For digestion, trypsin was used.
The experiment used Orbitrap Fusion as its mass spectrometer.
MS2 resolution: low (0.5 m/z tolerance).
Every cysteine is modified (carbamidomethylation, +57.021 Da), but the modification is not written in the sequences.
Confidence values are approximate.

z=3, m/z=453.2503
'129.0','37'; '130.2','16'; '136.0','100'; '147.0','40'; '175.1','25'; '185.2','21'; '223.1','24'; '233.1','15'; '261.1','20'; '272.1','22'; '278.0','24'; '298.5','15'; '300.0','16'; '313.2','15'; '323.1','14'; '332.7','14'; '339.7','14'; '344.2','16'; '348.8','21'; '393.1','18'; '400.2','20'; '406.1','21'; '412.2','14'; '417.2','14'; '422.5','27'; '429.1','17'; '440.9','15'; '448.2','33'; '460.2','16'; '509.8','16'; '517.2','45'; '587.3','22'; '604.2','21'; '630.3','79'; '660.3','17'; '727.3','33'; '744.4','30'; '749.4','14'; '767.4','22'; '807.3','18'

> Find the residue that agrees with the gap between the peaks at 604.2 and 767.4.
The residue matching the gap of 163.2 is tyrosine (Y), residue mass 163.1.

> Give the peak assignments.
147.0: y1 +K, 604.2: y6, 767.4: y7 +Y, 448.2: y8++ +K, 630.3: y11++ +LYS, 129.0: y1-H2O, 807.3: b7-H2O, 185.2: a2, 136.0: imm Y

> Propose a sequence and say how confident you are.
#1 VLYSKYAGTDIK	98%

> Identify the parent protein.
Co-chaperonin GroES (groES, Q10WQ5), residues 73 to 84.

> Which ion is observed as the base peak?
The ion at m/z 136.0 is imm Y, corresponding to the immonium ion of tyrosine.